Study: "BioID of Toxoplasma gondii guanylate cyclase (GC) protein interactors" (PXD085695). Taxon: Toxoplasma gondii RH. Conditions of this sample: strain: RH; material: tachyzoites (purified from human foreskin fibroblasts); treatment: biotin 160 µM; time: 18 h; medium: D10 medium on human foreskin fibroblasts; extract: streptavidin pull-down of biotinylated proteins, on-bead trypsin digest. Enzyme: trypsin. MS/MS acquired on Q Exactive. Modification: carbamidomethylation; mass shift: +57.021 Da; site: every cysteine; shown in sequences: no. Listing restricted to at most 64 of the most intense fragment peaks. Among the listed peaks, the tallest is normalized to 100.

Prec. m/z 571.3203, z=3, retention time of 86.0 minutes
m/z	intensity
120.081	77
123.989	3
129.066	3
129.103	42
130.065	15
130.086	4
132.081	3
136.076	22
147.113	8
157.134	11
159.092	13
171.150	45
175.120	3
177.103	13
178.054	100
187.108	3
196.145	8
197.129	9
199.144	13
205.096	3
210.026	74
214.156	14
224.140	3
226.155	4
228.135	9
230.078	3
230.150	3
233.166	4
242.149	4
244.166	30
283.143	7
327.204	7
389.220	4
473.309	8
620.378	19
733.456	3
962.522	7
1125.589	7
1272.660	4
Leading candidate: VVQLFYDNIFTKPK - near certain, 99%
Modified residues: none; Molecular formula: C83H126N18O21; Precursor mass error: +2.7 ppm; Matched intensity: 55%; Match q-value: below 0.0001; Source protein: Phosphate carrier protein, putative (BN1205_029620, B9PRN1); Protein's organism: Toxoplasma gondii; Precursor neutral mass: 1710.939 Da; Order not fixed by the main ion series: D7-N8, T11-K12
Fragment ions: Imm-F = 120.081, a2 = 171.150, y1-H2O = 129.103, y2 = 244.166, Imm-Y = 136.076, y5 = 620.378, int(QL-CO) = 214.156, b2 = 199.144, int(VQ) = 228.135, y4 = 473.309, y1 = 147.113, b3 = 327.204, y8 = 962.522, y9 = 1125.589, y2-H2O = 226.155, y10 = 1272.660, int(QLF) = 389.220, int(QL) = 242.149, y1-NH3 = 130.086, int(DN) = 230.078, y6 = 733.456, int(TK) = 230.150